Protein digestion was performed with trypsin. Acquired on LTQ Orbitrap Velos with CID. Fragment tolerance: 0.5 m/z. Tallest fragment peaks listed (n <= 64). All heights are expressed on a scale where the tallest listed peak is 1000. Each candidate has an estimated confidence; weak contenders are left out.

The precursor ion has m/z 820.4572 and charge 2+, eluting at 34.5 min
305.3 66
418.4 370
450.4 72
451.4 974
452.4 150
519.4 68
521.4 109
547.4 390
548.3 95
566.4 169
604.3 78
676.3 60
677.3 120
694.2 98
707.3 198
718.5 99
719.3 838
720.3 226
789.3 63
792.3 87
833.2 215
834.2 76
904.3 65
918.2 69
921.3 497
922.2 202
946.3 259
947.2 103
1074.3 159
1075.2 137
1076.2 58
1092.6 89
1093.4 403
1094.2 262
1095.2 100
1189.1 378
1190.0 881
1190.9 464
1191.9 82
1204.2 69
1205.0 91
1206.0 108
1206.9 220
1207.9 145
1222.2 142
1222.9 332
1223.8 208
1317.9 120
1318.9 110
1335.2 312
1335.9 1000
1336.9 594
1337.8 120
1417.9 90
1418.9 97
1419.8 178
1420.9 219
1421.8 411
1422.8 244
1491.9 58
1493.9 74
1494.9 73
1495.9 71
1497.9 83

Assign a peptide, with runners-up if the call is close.
1) [iTRAQ8plex]-LEGDNIQDK[iTRAQ8plex]	near certain, 99%

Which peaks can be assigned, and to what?
418.4 = b1, 451.4 = y1, 452.4 = y1 isotope, 519.4 = a2, 547.4 = b2 or y7++, 566.4 = y2, 604.3 = b3, 676.3 = y3-H2O, 677.3 = y3-NH3, 694.2 = y3, 719.3 = b4, 720.3 = b4 isotope, 789.3 = y4-H2O, 833.2 = b5, 834.2 = b5 isotope, 904.3 = y5-NH3, 921.3 = y5, 922.2 = y5 isotope, 946.3 = b6, 947.2 = b6 isotope, 1074.3 = b7, 1075.2 = b7 isotope, 1093.4 = y7, 1094.2 = y7 isotope, 1222.9 = y8, 1223.8 = y8 isotope